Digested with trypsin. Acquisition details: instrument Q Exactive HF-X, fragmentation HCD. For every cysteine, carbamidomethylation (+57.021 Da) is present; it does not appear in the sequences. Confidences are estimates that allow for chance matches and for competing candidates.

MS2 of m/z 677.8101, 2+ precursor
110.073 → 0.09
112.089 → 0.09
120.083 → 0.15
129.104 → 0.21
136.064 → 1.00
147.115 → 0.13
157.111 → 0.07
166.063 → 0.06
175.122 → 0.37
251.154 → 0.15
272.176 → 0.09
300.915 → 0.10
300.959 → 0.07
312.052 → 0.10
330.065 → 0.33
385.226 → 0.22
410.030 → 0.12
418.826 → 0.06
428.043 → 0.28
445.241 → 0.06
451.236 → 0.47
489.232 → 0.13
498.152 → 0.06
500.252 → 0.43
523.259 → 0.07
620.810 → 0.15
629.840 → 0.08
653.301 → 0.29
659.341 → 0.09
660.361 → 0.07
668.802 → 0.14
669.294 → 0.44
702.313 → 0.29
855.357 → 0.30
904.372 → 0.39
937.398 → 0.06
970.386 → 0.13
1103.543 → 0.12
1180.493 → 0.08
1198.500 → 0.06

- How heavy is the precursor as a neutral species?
  Subtract 1.00728 from the m/z and multiply the result by 2: 1353.606 Da.

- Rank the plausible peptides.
  1. RIDDSDSDFER (99%)

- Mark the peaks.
  112.089 [R-17 immonium] | 120.083 [F immonium] | 157.111 [y1-18] | 175.122 [y1] | 385.226 [b3] | 451.236 [y3] | 500.252 [b4] | 653.301 [y5] | 668.802 [p-18^2] | 669.294 [p-17^2] | 702.313 [b6] | 855.357 [y7] | 904.372 [b8] | 970.386 [y8] | 1180.493 [b10] | 1198.500 [y10]

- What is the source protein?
  Uncharacterized protein (CNY62_00430, A0A1D2L5Z1, Brochothrix thermosphacta), residues 431 to 441.

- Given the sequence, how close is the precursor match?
  Theory gives m/z 677.7971; the error is then +19.2 ppm.